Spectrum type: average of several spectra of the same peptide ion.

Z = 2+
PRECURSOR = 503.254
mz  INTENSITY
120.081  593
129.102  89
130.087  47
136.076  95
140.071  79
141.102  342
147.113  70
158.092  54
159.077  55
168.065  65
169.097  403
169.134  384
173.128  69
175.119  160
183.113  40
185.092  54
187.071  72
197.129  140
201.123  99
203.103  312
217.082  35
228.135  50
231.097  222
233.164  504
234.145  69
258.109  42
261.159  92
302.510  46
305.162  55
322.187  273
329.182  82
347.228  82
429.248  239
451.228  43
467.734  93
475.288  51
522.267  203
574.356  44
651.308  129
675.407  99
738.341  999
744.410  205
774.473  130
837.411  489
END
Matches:
* APVSEAEFR (0.99)
Formula: C44H68N12O15 | Calculated monoisotopic mass: 1004.4927 Da | Intensity explained: 59% | Residues whose order the peaks leave open: none
Interpreted peaks: y6 (738.341), F immonium (120.081), y7 (837.411), b2 (169.097), int(PV-CO) (169.134), a2 (141.102), y2 (322.187), y4 (522.267), y1 (175.119), int(PV) (197.129), y5 (651.308), y8++ (467.734), y2-NH3 (305.162), y1-NH3 (158.092), y3 (451.228), int(SE) (217.082)

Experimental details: Species sampled: Escherichia coli. Precursor fragmentation: HCD.